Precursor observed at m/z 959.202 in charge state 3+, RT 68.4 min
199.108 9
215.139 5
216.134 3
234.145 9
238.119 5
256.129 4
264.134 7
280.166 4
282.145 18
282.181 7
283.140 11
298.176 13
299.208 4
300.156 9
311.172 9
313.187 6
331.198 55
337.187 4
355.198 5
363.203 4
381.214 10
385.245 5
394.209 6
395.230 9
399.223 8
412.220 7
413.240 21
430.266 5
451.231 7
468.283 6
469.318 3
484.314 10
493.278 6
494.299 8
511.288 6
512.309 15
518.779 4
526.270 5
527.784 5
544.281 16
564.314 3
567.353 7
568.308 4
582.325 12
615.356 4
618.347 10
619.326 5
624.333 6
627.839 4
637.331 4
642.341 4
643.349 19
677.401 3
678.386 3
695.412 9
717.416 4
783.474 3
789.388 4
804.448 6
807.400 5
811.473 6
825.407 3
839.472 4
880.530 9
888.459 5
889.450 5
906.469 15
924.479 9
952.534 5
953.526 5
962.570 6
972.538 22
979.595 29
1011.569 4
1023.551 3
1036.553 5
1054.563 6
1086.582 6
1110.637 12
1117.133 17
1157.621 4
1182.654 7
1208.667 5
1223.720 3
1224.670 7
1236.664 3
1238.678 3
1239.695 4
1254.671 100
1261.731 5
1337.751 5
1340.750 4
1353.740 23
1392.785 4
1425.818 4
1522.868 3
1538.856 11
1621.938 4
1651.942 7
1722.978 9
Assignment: VPTTLMPVNTVALK[Carbamidomethyl]VPANPASVSTVPSK, probability 0.90
PTMs: carbamidomethylation on K14
Elemental formula: C128H219N33O39S
Bonds covered: 20 of 27
Species: Homo sapiens
Order not shown by the fragments: V1-T3, P7-V8, N9-T10, P19-A20, S23-T24, S27-K28
Assigned peaks:
- 199.11: int. PT
- 215.14: int. TL
- 216.13: y2-H2O
- 234.15: y2
- 238.12: int. PAS-H2O
- 256.13: int. PAS
- 280.17: b3-H2O
- 282.15: int. PTT-H2O
- 283.14: int. PAN
- 298.18: b3
- 299.21: int. LK[Carbamidomethyl]
- 300.16: int. PTT
- 311.17: int. PVN
- 313.19: y3-H2O
- 331.20: y3
- 355.20: int. PASV
- 381.21: b4-H2O
- 385.25: int. TVAL
- 399.22: b4
- 412.22: int. PVNT
- 413.24: y4-NH3
- 430.27: y4
- 451.23: int. PANPA
- 469.32: int. VALK[Carbamidomethyl]
- 484.31: a5
- 494.30: b5-H2O
- 511.29: int. PVNTV
- 512.31: b5
- 544.28: int. PTTLM
- 582.33: int. PVNTVA
- 615.36: a6
- 618.35: y6
- 619.33: y13-NH3 2+
- 627.84: y13 2+
- 643.35: b6
- 717.42: y7
- 804.45: y8
- 811.47: b15 2+
- 839.47: b8
- 952.53: b18 2+
- 972.54: y10
- 1036.55: b10-H2O
- 1054.56: b10
- 1086.58: y11
- 1117.13: y22 2+
- 1157.62: y12
- 1182.65: y23 2+
- 1224.67: b12
- 1236.66: y13-H2O
- 1254.67: y13
- 1337.75: b13
- 1353.74: y14
- 1522.87: b14
- 1538.86: y15
- 1621.94: b15
- 1651.94: y16
- 1722.98: y17

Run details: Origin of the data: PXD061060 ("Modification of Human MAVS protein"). This one is from Homo sapiens. The study maps succination sites on the human MAVS protein. MAVS was expressed in HEK293 cells, immunoprecipitated, gel-purified and digested with trypsin for LC-MS/MS identification of modified residues. Experimental condition: strain: HEK293; material: immunoprecipitated MAVS protein gel band; genotype: MAVS overexpression (plasmid transfection); time: 24 h after transfection; extract: MAVS immunoprecipitation, in-gel trypsin digest. The protease here was trypsin. Measured on Orbitrap Exploris 480 (HCD).